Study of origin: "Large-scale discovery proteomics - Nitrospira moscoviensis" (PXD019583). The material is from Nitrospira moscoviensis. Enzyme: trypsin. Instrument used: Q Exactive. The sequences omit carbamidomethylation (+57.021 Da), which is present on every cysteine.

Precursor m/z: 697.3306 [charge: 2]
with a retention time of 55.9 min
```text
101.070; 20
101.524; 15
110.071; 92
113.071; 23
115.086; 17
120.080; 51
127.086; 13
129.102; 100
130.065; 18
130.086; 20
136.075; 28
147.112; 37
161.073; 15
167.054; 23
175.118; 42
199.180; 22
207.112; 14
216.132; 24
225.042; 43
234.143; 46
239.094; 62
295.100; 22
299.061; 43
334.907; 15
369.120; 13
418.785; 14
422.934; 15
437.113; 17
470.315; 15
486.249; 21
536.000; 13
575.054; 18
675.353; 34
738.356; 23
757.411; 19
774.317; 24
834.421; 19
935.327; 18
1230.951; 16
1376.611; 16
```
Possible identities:
- GMSFHDVCLLSK, probability 0.90
PTMs: only the fixed ones
Molecular formula: C60H96N16O18S2
Monoisotopic mass: 1392.6530 Da
Precursor error: -4.5 ppm
Intensity explained: 39%
Cleavages seen: 4 of 11
Taxon: Nitrospira moscoviensis
Observed mass: 1392.647 Da
Order not shown by the fragments: G1-F4, H5-V7, C8-L10
Assignments: 110.071 = H immonium | 120.080 = F immonium | 129.102 = y1-H2O+ | 130.086 = y1-NH3+ | 147.112 = y1+ | 161.073 = a2+ | 216.132 = y2-H2O+ | 234.143 = y2+ | 486.249 = y8++ | 774.317 = b7+